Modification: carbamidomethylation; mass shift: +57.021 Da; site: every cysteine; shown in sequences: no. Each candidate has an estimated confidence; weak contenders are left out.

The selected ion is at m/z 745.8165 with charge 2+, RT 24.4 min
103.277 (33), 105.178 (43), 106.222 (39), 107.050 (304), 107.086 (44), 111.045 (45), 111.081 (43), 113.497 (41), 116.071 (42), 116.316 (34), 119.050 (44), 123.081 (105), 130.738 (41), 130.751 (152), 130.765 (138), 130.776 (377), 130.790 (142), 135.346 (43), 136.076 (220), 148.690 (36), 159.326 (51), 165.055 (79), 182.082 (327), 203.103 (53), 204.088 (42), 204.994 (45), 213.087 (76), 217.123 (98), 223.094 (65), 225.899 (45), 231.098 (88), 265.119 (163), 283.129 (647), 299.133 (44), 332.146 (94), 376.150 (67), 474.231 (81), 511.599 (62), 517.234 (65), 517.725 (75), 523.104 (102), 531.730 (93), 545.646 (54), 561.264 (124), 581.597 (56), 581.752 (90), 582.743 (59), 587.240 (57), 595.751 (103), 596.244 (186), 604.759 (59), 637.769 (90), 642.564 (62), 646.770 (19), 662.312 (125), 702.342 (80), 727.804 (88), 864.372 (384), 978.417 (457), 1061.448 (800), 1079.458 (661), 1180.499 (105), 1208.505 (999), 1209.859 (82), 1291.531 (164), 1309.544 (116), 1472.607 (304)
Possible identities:
#1 RSETSTSDNTETY (0.99)
Modifications: none
Organism: Homo sapiens
Observed mass: 1489.618 Da
Order not shown by the fragments: R1-T4, S7-D8
Fragment annotation:
y1 182.082
y2 283.129
b4 474.231
b5 561.264
b6 662.312
b8 864.372
b9 978.417
b10 1079.458
b11 1208.505
b11²⁺ 604.759
b12 1309.544
y2-H2O 265.119
b10-H2O 1061.448
b11-H2O²⁺ 595.751
b11-NH3²⁺ 596.244
b12-NH3²⁺ 646.770
int(ET-CO) 203.103
int(ET-H2O) 213.087
int(ET) 231.098
int(TET) 332.146
imm. Y 136.076

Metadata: The sample analysed here came from Homo sapiens. Take into account that no protease digestion was applied to these peptides. Instrument used: Q Exactive HF.